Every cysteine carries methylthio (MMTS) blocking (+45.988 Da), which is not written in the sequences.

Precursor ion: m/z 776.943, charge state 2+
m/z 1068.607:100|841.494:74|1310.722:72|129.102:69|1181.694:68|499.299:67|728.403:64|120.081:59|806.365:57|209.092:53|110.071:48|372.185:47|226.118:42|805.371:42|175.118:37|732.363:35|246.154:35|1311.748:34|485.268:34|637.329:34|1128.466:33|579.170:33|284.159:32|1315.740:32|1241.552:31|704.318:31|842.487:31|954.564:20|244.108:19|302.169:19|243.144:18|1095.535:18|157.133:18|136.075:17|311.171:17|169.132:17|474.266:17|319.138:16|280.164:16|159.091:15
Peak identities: y9 1068.607, y7 841.494, y11 1310.722, y10 1181.694, y4 499.299, y6 728.403, b3 372.185, b2-NH3 226.118, y1 175.118, b4 485.268, y8 954.564, b2 243.144
Candidates:
* NKEINLLTQPINR [secure, 99%]
Modifications: none; Intensity explained: 42%; Backbone bonds with an ion: 8 of 12; Source protein: Post-transcriptional regulator MKT1 (MKT1, P40850); Species: Saccharomyces cerevisiae; Measured neutral mass: 1551.871 Da

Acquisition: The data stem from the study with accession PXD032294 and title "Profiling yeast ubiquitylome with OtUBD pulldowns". The sample derives from Saccharomyces cerevisiae. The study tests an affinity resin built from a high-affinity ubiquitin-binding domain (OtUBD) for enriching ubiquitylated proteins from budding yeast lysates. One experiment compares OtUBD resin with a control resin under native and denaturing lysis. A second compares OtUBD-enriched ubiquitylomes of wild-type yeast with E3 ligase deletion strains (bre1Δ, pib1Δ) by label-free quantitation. Proteolysis: trypsin. Mass spectrometer used: Q Exactive.